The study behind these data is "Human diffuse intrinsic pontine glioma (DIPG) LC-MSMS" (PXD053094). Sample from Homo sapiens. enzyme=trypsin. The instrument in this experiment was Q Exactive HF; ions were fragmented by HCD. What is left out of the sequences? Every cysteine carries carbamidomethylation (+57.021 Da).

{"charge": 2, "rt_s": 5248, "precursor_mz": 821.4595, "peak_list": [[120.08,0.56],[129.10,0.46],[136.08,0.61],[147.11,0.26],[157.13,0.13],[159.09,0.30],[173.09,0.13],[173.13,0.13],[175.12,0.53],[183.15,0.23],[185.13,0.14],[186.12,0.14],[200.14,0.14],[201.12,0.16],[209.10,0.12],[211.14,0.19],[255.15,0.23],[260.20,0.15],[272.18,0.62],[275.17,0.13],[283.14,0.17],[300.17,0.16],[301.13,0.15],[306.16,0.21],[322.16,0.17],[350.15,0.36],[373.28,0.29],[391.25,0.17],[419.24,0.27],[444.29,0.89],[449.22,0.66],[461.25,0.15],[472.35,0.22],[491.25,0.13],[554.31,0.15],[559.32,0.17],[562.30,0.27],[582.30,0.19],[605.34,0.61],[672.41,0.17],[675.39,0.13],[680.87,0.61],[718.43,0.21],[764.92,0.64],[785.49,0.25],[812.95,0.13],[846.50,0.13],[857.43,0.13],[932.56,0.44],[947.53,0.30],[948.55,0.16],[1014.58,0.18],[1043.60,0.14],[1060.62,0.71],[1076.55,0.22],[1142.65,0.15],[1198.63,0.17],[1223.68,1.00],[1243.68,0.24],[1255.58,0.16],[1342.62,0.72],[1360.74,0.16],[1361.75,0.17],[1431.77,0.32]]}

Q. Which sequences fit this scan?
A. LPAHYQFLLDLGVR
Certainty: 99%
Competing matches: none

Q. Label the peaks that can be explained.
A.
m/z 120.08: imm. F
m/z 136.08: imm. Y
m/z 175.12: y1
m/z 183.15: a2
m/z 209.10: int(AH)
m/z 211.14: b2
m/z 301.13: int(HY)
m/z 306.16: int(PAH)
m/z 391.25: a4
m/z 419.24: b4
m/z 444.29: y4
m/z 554.31: a5
m/z 559.32: y5
m/z 582.30: b5
m/z 672.41: y6
m/z 680.87: y11^2
m/z 764.92: y13^2
m/z 785.49: y7
m/z 812.95: parent-17^2
m/z 857.43: b7
m/z 932.56: y8
m/z 1043.60: y9-17
m/z 1060.62: y9
m/z 1198.63: b10
m/z 1223.68: y10
m/z 1360.74: y11
m/z 1361.75: y11 isotope
m/z 1431.77: y12